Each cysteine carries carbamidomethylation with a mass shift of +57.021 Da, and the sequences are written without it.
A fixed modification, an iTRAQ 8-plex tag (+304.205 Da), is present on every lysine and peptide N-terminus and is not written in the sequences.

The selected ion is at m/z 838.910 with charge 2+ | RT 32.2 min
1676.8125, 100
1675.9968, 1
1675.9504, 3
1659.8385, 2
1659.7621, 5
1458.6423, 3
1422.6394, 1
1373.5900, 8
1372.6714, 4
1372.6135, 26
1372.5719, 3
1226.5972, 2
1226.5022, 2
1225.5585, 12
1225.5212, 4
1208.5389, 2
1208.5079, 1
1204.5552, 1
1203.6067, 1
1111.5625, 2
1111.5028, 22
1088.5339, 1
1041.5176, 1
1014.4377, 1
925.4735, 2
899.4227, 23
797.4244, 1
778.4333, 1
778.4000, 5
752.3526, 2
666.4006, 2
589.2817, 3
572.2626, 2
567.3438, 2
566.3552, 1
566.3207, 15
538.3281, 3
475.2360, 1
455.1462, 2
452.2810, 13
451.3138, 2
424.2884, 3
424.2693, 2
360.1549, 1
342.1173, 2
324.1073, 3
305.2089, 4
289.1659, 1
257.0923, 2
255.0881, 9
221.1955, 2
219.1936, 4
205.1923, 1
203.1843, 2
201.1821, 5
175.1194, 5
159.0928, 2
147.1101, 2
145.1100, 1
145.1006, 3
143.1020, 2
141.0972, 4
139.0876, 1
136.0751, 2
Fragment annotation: y1 +R = 175.12; y2 +N = 289.17; y3 +W = 475.24; y4 +N = 589.28; y5 +Y = 752.35; y6 +F = 899.42; y7 +D = 1014.44; y8 +P = 1111.50; y9 +N = 1225.52; b1 +F = 452.28; b2 +N = 566.32; b4 +PD = 778.40; b5 +F = 925.47; b6 +Y = 1088.53; y4-NH3 = 572.26; y9-NH3 = 1208.51; a1 = 424.29; a2 = 538.33; precursor = 1676.81; int(PDF) = 360.15; immonium Y = 136.08; immonium W = 159.09
Peptide matches:
* FNPDFYNWNR (prob. 99%)
Modified residues: only the fixed ones
Formula: C72[13C]7H105N20[15N]O20
Explained intensity: 60%
Bonds covered: 9 of 9
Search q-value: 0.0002
Measured neutral mass: 1675.805 Da
Order not fixed by the main ion series: none

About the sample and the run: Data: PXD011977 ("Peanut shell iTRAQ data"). The sample is from Arachis hypogaea. Sample conditions: run type: fraction series; material: shell; extract: high-pH reversed-phase peptide fraction; itraq channels: mixed treatment conditions. The enzyme used for digestion was trypsin. For these measurements the instrument was TripleTOF 5600.